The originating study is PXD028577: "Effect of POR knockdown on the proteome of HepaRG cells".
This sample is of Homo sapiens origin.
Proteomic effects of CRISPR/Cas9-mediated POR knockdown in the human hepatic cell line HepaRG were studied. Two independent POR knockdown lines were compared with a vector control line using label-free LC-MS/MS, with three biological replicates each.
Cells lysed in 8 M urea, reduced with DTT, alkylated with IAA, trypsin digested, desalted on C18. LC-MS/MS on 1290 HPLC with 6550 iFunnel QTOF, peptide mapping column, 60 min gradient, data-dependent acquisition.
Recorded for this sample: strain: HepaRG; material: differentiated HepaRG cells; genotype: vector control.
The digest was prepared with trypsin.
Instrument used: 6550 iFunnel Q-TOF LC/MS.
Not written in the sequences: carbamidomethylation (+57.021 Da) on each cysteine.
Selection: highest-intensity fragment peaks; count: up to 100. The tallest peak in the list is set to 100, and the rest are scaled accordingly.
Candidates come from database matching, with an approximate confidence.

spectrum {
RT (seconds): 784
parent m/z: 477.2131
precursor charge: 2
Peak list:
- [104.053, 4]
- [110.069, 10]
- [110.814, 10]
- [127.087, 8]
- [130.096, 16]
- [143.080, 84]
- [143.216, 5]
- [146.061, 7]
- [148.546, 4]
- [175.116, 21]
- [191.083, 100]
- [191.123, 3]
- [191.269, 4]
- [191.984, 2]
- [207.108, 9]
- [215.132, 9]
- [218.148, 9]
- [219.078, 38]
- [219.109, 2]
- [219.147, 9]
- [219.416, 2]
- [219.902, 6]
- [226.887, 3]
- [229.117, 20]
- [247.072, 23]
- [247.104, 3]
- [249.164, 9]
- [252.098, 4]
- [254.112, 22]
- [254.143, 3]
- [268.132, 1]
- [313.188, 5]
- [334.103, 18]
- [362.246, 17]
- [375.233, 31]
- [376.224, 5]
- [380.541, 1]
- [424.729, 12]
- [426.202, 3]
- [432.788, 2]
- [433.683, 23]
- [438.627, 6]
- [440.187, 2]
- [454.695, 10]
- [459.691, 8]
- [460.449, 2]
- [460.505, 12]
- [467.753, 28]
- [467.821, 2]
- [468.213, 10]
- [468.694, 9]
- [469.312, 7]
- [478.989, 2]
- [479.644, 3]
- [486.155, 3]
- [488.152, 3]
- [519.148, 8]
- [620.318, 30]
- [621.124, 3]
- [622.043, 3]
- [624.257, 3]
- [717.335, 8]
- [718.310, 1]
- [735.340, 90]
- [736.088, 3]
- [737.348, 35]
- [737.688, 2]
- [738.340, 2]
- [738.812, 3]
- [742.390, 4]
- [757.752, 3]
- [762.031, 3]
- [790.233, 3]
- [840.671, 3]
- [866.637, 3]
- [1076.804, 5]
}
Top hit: SMDNMTVR, probability 90%
Molecular formula: C36H64N12O14S2; Monoisotopic mass: 952.4106 Da; Mass error: +1.1 ppm; Intensity explained: 43%; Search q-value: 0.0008; Species: Homo sapiens; Stretches of unproven order: S1-M2, N4-M5, T6-V7
Labelled peaks: 191.083 (a2), 735.340 (y6), 219.078 (b2), 375.233 (y3), 620.318 (y5), 247.072 (int MD), 175.116 (y1), 334.103 (b3), 468.213 (precursor-H2O^2+), 468.694 (precursor-NH3^2+), 717.335 (y6-H2O), 104.053 (immonium M), 718.310 (y6-NH3)